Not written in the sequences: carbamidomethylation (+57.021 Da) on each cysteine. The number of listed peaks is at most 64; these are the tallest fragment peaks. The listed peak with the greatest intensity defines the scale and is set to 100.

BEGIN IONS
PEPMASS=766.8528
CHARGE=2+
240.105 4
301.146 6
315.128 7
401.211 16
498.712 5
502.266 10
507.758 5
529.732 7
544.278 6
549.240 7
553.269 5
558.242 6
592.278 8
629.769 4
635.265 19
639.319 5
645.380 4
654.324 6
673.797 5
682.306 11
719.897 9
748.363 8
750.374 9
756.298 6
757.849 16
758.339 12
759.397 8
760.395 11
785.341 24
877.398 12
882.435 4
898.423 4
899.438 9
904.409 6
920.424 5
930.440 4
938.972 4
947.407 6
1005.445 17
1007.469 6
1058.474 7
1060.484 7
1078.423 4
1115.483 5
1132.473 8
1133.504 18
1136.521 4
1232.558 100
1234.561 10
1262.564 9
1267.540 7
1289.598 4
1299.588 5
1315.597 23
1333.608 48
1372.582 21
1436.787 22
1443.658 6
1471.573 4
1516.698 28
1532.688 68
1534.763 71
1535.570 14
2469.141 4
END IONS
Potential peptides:
* AQTPESCGSLTPER, probable
Modifications: only the fixed ones; Chemical formula: C61H101N19O25S; Error: -1.7 ppm; Residues whose order the peaks leave open: A1-Q2, P4-C7, G8-L10, P12-R14
Annotation: 401.211: y3, 502.266: y4, 759.397: y7, 1232.558: y11, 1333.608: y12, 301.146: b3, 1132.473: b11, 1315.597: y12-H2O, 1443.658: y13-H2O, 756.298: b7-H2O, 1115.483: b11-NH3, 757.849: precursor-H2O++, 758.339: precursor-NH3++, 1532.688: precursor

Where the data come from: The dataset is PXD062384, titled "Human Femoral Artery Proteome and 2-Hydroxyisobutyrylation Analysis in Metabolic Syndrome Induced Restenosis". Source organism: Homo sapiens. The peptides result from digestion with trypsin. Analysis was carried out on timsTOF Pro. Charge deconvolution was applied to those fragments whose charge was readable.